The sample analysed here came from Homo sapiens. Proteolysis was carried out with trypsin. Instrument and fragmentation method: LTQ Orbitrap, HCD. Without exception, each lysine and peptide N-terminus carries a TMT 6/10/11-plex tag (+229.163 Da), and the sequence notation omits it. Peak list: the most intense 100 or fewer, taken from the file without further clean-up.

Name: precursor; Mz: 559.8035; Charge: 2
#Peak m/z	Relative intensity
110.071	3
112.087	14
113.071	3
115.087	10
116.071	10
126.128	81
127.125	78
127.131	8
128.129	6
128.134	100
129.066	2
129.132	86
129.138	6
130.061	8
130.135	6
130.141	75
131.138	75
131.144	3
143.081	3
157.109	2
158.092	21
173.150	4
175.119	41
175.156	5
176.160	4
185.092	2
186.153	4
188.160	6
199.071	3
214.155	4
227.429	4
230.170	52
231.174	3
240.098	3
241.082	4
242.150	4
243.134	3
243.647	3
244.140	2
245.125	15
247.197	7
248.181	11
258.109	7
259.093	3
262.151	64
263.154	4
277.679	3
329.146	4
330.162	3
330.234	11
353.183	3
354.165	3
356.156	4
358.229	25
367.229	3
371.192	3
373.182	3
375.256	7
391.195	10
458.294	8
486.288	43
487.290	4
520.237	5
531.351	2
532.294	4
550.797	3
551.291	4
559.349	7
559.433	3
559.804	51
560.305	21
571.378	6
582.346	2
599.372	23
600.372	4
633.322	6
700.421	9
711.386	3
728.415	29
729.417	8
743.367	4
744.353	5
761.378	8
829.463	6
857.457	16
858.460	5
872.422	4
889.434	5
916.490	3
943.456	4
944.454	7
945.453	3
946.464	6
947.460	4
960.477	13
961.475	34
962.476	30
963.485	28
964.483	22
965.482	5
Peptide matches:
1) QQLEESR (99%)
Modified residues: only the fixed ones | Explained intensity: 78% | Bond coverage: 6 of 6 | Precursor neutral mass: 1117.592 Da
Labelled peaks:
  128.134 tag reporter
  129.132 tag reporter
  126.128 tag reporter
  127.125 tag reporter
  130.141 tag reporter
  131.138 tag reporter
  262.151 y2
  230.170 whole tag
  559.804 precursor(2+)
  486.288 b2
  175.119 y1
  728.415 b4
  358.229 b1
  599.372 b3
  158.092 y1-NH3
  560.305 precursor(2+)+i
  857.457 b5
  245.125 y2-NH3
  112.087 Imm-R-NH3
  330.234 a1
  391.195 y3
  700.421 a4
  761.378 y6
  729.417 b4+i
  127.131 tag reporter
  458.294 a2
  633.322 y5
  130.135 tag reporter
  128.129 tag reporter
  571.378 a3
  829.463 a5
  129.138 tag reporter
  744.353 y6-NH3
  858.460 b5+i
  520.237 y4
  263.154 y2+i
  241.082 int EE-H2O
  551.291 precursor-NH3(2+)
  487.290 b2+i
  242.150 int QL
  743.367 y6-H2O
  600.372 b3+i
  214.155 int QL-CO
  373.182 y3-H2O
  231.174 whole tag+i
  243.134 int LE
  259.093 int EE
  711.386 b4-NH3
  131.144 tag reporter
  371.192 int QLE
  353.183 int QLE-H2O
  550.797 precursor-H2O(2+)
  582.346 b3-NH3
  157.109 y1-H2O
  244.140 y2-H2O